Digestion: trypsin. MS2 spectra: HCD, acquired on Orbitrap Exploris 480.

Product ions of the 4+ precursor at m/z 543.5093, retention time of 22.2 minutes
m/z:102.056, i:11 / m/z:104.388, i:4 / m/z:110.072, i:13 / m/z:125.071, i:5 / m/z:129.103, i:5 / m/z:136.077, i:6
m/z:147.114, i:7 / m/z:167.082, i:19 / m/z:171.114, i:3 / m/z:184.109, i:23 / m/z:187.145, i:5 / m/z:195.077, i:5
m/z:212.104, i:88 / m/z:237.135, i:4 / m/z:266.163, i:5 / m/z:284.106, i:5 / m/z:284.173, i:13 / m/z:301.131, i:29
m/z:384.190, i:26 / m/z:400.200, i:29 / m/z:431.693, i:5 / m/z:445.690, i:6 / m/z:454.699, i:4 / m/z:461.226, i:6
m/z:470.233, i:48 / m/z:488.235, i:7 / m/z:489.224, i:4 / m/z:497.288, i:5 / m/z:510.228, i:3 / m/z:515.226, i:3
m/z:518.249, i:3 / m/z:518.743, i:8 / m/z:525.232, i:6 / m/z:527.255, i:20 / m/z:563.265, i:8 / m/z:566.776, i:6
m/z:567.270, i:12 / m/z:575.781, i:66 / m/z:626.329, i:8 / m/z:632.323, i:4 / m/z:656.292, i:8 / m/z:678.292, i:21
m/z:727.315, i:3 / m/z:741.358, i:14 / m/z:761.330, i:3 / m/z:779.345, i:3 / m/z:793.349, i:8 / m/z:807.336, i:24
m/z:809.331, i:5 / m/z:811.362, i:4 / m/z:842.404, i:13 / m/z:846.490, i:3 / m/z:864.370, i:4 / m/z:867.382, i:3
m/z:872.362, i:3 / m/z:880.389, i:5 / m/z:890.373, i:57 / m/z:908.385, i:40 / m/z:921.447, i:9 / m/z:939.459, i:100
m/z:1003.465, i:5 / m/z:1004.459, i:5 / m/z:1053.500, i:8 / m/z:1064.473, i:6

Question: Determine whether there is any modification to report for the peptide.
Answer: Modifications to report: none.

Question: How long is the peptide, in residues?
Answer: Number of residues: 18.

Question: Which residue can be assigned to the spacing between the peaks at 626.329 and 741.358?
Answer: Delta = 115.029; match: aspartate (D) (residue mass 115.027).

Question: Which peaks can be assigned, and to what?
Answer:
y1	147.114
y2	284.173
y4	497.288
y5	626.329
y6	741.358
y7	842.404
y8	939.459
y8^2	470.233
y9	1053.500
y9^2	527.255
y10^2	575.781
y10^3	384.190
y11^2	632.323
b2	301.131
b3	400.200
b4	563.265
b5	678.292
b6	807.336
b7	908.385
b7^2	454.699
y1-H2O	129.103
y2-H2O	266.163
y8-H2O	921.447
y8-H2O^2	461.226
y9-H2O^2	518.249
y9-NH3^2	518.743
y10-H2O^2	566.776
y10-NH3^2	567.270
b7-H2O	890.373
b7-H2O^2	445.690
b8-H2O	1003.465
a6	779.345
a7	880.389
internal PN-CO	184.109
internal PN	212.104
internal HV	237.135
internal HVYD	515.226
internal PNPTD	525.232
internal PTDENV	656.292
Imm-E	102.056
Imm-H	110.072
Imm-Y	136.077
b8-H2O M+1	1004.459

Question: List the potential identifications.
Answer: YHVYDETIPNPTDENVHK - 99%

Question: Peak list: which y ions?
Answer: y1, y2, y4, y5, y6, y7, y8, y9, y10 and y11.